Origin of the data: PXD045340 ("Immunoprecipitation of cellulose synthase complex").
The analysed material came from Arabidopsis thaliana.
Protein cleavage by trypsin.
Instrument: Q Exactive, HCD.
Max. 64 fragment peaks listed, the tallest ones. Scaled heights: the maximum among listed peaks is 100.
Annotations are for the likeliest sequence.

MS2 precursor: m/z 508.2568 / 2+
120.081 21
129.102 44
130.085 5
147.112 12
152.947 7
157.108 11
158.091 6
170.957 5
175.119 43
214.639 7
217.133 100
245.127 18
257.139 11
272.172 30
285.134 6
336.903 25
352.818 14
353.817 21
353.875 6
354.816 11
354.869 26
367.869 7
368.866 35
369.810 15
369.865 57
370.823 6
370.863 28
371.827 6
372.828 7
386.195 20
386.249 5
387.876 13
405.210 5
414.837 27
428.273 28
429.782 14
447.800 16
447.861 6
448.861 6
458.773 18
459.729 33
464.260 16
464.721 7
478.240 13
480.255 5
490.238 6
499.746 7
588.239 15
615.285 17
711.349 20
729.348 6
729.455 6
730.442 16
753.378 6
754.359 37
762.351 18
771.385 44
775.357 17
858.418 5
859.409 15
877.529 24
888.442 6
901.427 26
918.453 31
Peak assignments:
imm. F 120.081
y1-H2O 157.108
y1-NH3 158.091
y1 175.119
a2 217.133
b2 245.127
y2 272.172
y8^2+ 386.195
y3 428.273
y9^2+ 459.729
precursor-NH3^2+ 499.746
b7 588.239
y8-H2O 753.378
y8-NH3 754.359
y8 771.385
y9-NH3 901.427
y9 918.453
Sequences that fit:
  PFGGGGDRPR	99%
Formula: C43H66N16O13; Precursor error: -0.5 ppm; Share of listed intensity explained: 42%; Bond coverage: 5 of 9; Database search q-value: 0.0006; Protein match: Small ribosomal subunit protein eS10y (RPS10B, Q9FFS8); Protein positions: 102-111; Neutral mass: 1014.499 Da; Order not fixed by the main ion series: G3-D7